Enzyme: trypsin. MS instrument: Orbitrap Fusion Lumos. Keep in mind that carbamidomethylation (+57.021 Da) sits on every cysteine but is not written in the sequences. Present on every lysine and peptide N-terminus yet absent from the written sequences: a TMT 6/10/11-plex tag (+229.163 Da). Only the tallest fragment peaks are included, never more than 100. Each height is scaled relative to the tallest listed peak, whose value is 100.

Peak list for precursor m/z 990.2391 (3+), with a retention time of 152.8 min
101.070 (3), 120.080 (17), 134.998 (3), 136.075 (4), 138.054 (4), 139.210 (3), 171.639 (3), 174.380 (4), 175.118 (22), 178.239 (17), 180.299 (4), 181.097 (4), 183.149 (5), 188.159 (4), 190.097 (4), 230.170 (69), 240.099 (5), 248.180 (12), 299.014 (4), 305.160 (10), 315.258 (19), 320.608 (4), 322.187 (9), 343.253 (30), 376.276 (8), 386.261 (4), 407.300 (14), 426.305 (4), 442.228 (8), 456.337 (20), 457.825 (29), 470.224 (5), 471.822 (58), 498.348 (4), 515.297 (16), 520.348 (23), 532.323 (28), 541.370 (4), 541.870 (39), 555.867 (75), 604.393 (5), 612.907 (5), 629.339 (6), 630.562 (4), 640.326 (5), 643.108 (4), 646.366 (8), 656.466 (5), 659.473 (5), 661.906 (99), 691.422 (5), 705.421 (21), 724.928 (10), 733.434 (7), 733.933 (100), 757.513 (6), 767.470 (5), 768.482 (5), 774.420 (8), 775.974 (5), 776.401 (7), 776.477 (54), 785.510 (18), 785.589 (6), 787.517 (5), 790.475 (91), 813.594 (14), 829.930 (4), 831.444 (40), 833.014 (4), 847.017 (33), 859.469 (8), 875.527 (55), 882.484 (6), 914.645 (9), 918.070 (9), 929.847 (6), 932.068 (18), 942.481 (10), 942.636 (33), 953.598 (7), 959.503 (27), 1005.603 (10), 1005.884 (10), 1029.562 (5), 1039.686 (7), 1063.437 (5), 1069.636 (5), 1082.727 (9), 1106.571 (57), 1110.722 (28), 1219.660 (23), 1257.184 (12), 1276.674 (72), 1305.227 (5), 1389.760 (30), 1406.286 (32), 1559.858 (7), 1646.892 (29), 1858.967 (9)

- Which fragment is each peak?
  immonium Q	101.070
immonium F	120.080
y1+	175.118
cleaved tag	230.170
y2-NH3+	305.160
a1+	315.258
y2+	322.187
b1+	343.253
b3++	407.300
b2+	456.337
int PDSGL	470.224
b4++	471.822
y4-NH3+	515.297
b5++	520.348
y4+	532.323
b6++	555.867
b7++	604.393
y5-NH3+	629.339
y5+	646.366
b8++	661.906
b9++	705.421
b10-H2O++	724.928
b10++	733.933
y6+	774.420
b11++	790.475
b3+	813.594
y7+	831.444
b12++	847.017
b13++	875.527
a4+	914.645
b14++	932.068
y8-NH3+	942.481
b4+	942.636
y8+	959.503
b15++	1005.603
b5+	1039.686
b16++	1069.636
a6+	1082.727
y9+	1106.571
b6+	1110.722
y10+	1219.660
y21++	1257.184
y11+	1276.674
y12+	1389.760
y14+	1559.858
y15+	1646.892
y17+	1858.967

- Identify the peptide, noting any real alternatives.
  IIKEPAPDSGLLGLFQGQNPLFR 0.99